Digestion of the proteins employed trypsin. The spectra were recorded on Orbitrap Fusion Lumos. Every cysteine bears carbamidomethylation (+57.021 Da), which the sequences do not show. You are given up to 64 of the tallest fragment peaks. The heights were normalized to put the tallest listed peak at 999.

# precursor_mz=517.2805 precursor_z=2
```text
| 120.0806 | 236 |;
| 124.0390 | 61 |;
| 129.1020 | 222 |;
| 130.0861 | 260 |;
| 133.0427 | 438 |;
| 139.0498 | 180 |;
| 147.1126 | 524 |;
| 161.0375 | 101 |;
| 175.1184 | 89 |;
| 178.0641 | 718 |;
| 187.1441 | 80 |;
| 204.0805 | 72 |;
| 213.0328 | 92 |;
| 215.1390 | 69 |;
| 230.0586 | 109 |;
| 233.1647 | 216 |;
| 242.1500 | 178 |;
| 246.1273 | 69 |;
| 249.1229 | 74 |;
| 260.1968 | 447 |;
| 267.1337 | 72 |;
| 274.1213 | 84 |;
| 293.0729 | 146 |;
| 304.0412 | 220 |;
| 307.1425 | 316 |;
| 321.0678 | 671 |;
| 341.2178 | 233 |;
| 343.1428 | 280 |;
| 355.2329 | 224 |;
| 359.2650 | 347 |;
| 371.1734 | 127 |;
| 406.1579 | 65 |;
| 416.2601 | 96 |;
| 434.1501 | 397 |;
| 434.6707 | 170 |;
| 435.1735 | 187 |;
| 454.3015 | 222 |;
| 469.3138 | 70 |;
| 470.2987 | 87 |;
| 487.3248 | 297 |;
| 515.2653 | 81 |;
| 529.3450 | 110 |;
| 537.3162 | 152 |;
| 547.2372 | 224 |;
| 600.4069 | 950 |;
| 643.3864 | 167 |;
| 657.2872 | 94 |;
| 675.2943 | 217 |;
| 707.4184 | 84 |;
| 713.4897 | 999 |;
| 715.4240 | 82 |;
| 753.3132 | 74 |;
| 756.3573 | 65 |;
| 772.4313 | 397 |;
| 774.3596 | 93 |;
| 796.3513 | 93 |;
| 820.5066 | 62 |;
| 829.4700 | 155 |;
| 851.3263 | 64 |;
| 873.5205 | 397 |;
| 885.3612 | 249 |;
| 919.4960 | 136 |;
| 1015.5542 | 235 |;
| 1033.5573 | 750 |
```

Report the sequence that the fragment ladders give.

Precursor record: m/z 517.2805 | charge 2+ | neutral mass 1032.546 Da.

The y series is read from the C-terminus and starts from water plus a proton (19.018):
y1 147.1126: +128.0948 = K
y2 260.1968: +113.0842 = L/I
y3 359.2650: +99.0682 = V
y4 487.3248: +128.0598 = Q
y5 600.4069: +113.0821 = L/I
y6 713.4897: +113.0828 = L/I
y7 873.5205: +160.0308 = C(+57.02)
End of the y ladder to MH+: 160.03 = C(+57.02)

b ladder, read from the N-terminal end, beginning with a proton (1.007):
b2 321.0678: +320.0605 = tentatively C(+57.02) + C(+57.02)
b3 434.1501: +113.0823 = L/I
b4 547.2372: +113.0871 = L/I
b5 675.2943: +128.0571 = Q
b6 774.3596: +99.0653 = V
Final b -> MH+ less water: 241.18 = a gap, perhaps K + L/I

The sequence assigned to this spectrum is CCILQVLK, and its computed mass is 1032.546 Da. The masses do not tell L from I, so that choice is not read from the ladders.

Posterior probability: 0.99
Fragment assignments:
147.1126,y1+
260.1968,y2+
359.2650,y3+
487.3248,y4+
600.4069,y5+
713.4897,y6+
873.5205,y7+
321.0678,b2+
434.1501,b3+
547.2372,b4+
675.2943,b5+
774.3596,b6+
129.1020,y1-H2O+
130.0861,y1-NH3+
469.3138,y4-H2O+
470.2987,y4-NH3+
657.2872,b5-H2O+
756.3573,b6-H2O+
133.0427,a1+
293.0729,a2+
406.1579,a3+
1033.5573,prec+
242.1500,LQ internal
246.1273,CI-CO internal
274.1213,CI internal
341.2178,LQV internal
355.2329,ILQ internal
454.3015,ILQV internal
515.2653,CILQ internal